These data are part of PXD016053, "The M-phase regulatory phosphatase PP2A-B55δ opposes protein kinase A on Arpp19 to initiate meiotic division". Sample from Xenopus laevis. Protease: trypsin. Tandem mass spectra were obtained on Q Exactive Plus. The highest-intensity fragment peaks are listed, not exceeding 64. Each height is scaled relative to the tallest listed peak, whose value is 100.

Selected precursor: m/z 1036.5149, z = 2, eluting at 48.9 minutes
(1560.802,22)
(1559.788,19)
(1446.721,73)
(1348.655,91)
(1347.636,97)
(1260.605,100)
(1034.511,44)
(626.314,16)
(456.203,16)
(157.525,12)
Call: GPTEQLVSPEPEVYEIER
How sure: 0.90
Chemical formula: C91H142N22O33 | Monoisotopic mass: 2071.0110 Da | Mass error: +2.1 ppm | Neutral mass: 2071.015 Da | Stretches of unproven order: G1-Q5, P9-E10, P11-R18
Peak annotations:
(1560.802,22) (y13 isotope)
(1559.788,19) (y13)
(1446.721,73) (unassigned)
(1348.655,91) (unassigned)
(1347.636,97) (y11)
(1260.605,100) (y10)
(1034.511,44) (y8)
(626.314,16) (b6)
(456.203,16) (unassigned)
(157.525,12) (unassigned)